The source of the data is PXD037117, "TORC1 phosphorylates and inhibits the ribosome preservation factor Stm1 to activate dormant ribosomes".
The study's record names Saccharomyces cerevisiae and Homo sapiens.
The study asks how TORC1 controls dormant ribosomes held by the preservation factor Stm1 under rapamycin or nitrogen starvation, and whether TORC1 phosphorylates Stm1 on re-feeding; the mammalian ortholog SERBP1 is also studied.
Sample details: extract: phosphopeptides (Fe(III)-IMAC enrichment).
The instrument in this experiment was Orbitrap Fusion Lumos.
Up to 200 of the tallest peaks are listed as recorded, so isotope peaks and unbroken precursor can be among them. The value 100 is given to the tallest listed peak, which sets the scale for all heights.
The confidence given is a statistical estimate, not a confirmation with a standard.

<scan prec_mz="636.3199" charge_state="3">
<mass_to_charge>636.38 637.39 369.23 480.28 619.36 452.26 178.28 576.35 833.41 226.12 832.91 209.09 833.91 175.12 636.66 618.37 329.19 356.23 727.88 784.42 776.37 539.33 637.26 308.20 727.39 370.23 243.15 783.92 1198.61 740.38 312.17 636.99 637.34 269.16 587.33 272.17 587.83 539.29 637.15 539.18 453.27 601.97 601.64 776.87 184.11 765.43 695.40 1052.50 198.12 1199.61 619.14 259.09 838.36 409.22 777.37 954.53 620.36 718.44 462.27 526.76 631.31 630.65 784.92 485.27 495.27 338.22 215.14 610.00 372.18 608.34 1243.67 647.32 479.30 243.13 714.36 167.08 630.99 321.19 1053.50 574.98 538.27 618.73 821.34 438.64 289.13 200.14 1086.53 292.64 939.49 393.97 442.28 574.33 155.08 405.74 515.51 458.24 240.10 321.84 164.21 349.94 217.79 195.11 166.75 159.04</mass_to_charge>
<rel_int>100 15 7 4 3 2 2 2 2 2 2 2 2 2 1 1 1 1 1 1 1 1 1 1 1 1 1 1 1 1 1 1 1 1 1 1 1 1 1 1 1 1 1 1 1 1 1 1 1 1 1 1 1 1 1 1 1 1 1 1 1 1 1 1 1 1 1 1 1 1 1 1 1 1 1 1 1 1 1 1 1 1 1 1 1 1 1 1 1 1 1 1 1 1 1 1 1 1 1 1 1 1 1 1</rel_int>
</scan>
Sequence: NKLEELQTLC(cam)KT(ph)PPR 99%
Molecular formula: C78H136N23O28PS | Error: -0.3 ppm | Share of listed intensity explained: 18% | Backbone bonds with an ion: 9 of 14
Fragment matches:
mz,ion
175.12,y1
226.12,b2-NH3
243.15,b2
272.17,y2
338.22,b3-H2O
356.23,b3
369.23,y3
370.23,y3+i
372.18,internal-LEE
452.26,y4-H3PO4
453.27,y4-H3PO4+i
485.27,b4
526.76,y8(2+)
630.65,prec-NH3(3+)
630.99,prec-NH3(3+)+i
631.31,prec-NH3(3+)+2i
647.32,y10(2+)
740.38,y6-H3PO4
776.37,y12(2+)
776.87,y12(2+)+i
777.37,y12(2+)+2i
783.92,y13-H3PO4(2+)
784.42,y13-H3PO4(2+)+i
784.92,y13-H3PO4(2+)+2i
821.34,y6-NH3
832.91,y13(2+)
833.41,y13(2+)+i
833.91,y13(2+)+2i
838.36,y6
954.53,y8-H3PO4
1052.50,y8
1053.50,y8+i